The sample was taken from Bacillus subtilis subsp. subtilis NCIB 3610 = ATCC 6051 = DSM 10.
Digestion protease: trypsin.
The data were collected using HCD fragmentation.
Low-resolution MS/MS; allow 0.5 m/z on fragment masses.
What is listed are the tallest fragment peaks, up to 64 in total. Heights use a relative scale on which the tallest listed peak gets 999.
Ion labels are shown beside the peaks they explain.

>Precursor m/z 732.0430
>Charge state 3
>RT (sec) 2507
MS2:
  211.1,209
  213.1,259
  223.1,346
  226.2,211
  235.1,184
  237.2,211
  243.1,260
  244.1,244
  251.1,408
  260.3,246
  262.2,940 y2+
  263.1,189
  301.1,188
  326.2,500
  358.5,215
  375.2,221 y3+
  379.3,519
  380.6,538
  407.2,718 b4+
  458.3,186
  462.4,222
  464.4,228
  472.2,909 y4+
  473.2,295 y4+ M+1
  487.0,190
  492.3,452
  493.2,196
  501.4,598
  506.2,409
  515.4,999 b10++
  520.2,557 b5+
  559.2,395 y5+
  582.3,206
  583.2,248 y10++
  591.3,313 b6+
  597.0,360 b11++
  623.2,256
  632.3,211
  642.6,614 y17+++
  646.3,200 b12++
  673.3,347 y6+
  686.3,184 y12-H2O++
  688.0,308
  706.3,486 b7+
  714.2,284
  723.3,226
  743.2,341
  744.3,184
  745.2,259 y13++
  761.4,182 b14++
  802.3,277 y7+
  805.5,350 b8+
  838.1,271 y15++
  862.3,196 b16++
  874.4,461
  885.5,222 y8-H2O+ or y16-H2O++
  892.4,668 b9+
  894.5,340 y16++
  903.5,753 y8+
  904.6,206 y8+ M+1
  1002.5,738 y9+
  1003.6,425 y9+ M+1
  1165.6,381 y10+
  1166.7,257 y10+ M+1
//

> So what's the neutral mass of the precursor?
2193.107 Da, where the mass equals 3 times (m/z − 1.00728).

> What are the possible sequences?
LGVHIADVSHYVTENSPIDK, probability 99%

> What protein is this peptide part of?
Ribonuclease R (rnr, O32231), residues 283 to 302.